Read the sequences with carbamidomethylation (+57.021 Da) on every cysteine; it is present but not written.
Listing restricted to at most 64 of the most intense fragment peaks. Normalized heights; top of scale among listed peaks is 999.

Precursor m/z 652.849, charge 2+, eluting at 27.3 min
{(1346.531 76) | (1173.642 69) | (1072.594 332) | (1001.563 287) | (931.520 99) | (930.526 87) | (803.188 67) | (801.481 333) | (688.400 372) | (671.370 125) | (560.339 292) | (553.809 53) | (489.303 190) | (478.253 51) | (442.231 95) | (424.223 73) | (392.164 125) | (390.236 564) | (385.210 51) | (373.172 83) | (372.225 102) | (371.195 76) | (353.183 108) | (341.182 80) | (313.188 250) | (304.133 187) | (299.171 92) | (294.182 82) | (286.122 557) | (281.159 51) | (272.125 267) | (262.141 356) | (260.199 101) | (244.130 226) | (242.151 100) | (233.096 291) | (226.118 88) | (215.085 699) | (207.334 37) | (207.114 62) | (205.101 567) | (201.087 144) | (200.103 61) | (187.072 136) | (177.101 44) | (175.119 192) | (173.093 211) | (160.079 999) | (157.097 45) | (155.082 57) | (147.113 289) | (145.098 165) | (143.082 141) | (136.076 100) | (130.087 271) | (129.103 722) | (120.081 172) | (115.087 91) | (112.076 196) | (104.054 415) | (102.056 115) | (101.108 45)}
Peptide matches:
- MTAAEIQAVKDK, confident, 99%
PTMs: none; Chemical formula: C55H97N15O19S; Bonds covered: 11 of 11; Protein match: Uncharacterized protein (HMPREF9195_00920, A0AA87NTH5); Precursor neutral mass: 1303.683 Da; Order taken from the database: none
Fragment ions: 101.108: immonium K, 102.056: immonium E, 104.054: immonium M, 115.087: internal-AA-CO, 129.103: y(1)-H2O, 130.087: y(1)-NH3, 143.082: internal-AA, 145.098: internal-TA-CO, 147.113: y(1), 155.082: internal-TA-H2O, 173.093: internal-TA, 200.103: internal-QA, 201.087: internal-AE, 205.101: a(2), 215.085: b(2)-H2O, 233.096: b(2), 242.151: internal-IQ, 244.130: y(2)-H2O, 262.141: y(2), 272.125: internal-AAE, 286.122: b(3)-H2O, 299.171: internal-QAV, 304.133: b(3), 313.188: internal-IQA, 353.183: internal-EIQ-H2O, 371.195: internal-EIQ, 372.225: y(3)-H2O, 373.172: internal-TAAE, 385.210: internal-AAEI, 390.236: y(3), 442.231: internal-AEIQ, 489.303: y(4), 560.339: y(5), 671.370: y(6)-NH3, 688.400: y(6), 801.481: y(7), 930.526: y(8), 1001.563: y(9), 1072.594: y(10), 1173.642: y(11)

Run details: Digested with trypsin. The instrument used was Q Exactive.